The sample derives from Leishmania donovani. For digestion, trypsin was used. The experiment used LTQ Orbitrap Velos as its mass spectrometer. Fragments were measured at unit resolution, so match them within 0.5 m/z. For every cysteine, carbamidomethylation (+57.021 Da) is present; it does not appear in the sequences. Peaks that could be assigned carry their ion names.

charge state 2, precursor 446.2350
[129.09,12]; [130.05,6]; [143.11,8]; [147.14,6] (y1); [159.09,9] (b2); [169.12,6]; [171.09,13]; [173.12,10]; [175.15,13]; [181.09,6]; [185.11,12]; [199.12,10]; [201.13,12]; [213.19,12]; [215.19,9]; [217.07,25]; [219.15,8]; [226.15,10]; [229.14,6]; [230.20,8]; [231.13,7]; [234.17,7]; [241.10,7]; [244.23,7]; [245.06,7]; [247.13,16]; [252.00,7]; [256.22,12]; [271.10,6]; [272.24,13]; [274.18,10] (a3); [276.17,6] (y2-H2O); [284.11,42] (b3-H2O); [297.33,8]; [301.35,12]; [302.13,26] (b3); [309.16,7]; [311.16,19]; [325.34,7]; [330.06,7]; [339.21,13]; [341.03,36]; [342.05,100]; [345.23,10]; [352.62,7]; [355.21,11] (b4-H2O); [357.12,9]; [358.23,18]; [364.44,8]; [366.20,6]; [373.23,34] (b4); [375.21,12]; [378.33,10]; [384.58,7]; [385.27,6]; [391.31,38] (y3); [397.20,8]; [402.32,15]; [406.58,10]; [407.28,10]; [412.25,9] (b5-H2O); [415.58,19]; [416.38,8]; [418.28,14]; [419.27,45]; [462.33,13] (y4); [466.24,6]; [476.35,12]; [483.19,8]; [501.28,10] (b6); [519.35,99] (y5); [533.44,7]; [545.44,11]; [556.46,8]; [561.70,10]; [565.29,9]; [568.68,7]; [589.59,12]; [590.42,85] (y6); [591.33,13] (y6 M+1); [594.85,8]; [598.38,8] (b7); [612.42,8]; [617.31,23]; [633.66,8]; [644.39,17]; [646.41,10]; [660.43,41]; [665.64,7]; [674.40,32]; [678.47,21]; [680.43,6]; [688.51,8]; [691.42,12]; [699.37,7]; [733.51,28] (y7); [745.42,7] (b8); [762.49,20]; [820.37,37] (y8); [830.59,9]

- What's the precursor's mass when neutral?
  Taking the proton mass 1.00728 off the m/z and then multiplying by 2 gives 890.455 Da.

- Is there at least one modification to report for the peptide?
  Reportable modification: yes; methylation on E3.

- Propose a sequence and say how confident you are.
  ASE[Methyl]AGAPFK (very likely)

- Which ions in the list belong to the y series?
  y1, y3, y4, y5, y6, y7 and y8.

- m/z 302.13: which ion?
  The m/z 302.13 peak is b3, meaning the first 3 residues (ASE), charge 1+.

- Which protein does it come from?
  Leishmanolysin (gp63, P23223), residues 458 to 466; the same sequence is also encoded elsewhere (other genes: 20).